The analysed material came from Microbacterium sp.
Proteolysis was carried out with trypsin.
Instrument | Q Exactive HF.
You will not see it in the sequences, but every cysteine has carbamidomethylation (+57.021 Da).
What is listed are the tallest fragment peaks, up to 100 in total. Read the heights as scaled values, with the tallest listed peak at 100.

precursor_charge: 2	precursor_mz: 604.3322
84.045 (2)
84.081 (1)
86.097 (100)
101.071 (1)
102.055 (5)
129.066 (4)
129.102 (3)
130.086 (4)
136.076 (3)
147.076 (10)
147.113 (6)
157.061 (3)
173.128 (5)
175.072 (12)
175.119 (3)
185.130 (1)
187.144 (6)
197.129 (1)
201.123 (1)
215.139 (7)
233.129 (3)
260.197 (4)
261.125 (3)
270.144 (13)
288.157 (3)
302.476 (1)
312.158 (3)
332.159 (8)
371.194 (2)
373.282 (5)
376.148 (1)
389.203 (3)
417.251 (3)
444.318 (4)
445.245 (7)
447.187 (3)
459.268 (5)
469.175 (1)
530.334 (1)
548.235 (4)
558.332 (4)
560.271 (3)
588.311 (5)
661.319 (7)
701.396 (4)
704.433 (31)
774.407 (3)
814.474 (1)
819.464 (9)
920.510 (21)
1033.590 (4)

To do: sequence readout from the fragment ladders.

In neutral form, the 2+ precursor at m/z 604.3322 has a mass of 1206.650 Da.

With water plus a proton (19.018) as the starting point, the y ladder from the C-terminus reads:
y1 147.113: +128.095 = K
y2 260.197: +113.084 = L/I
y3 373.282: +113.085 = L/I
y4 444.318: +71.036 = A
y6 704.433: +260.115 = a gap that may be L/I + M(+15.99), or P + Y (this step gives no order)
y7 819.464: +115.031 = D
y8 920.510: +101.046 = T
y9 1033.590: +113.080 = L/I
Last y ion to MH+: 174.07 = a gap consistent with S + S

b series, read from the N-terminus, starting from a proton (1.007):
b2 175.072: +174.065 = a gap consistent with S + S
b3 288.157: +113.085 = L/I
b4 389.203: +101.046 = T

Partial sequence: (174.065 Da)LTD(260.115 Da)ALLK. Each L may be isoleucine.

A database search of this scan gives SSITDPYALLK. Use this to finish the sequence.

174.065 Da is SS, whose residues add up to 174.064.
260.115 Da is PY, whose residues add up to 260.116.
Whole peptide: calculated 1206.650 Da, measured 1206.650.

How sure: firm, 99%
Peak annotations: imm(K-NH3) (84.081), imm(L/I) (86.097), y1-H2O (129.102), y1-NH3 (130.086), imm(Y) (136.076), a2 (147.076), y1 (147.113), b2-H2O (157.061), internal SI-CO (173.128), b2 (175.072), internal AL (185.130), internal IT-CO (187.144), internal IT-H2O (197.129), internal SI (201.123), internal IT (215.139), internal PY-CO (233.129), y2 (260.197), internal PY (261.125), b3-H2O (270.144), b3 (288.157), internal PYA (332.159), b4-H2O (371.194), y3 (373.282), internal DPY (376.148), b4 (389.203), y4 (444.318), internal PYAL (445.245), internal DPYA (447.187), internal PYALL (558.332), y6 (704.433), y7 (819.464), y8 (920.510), y9 (1033.590)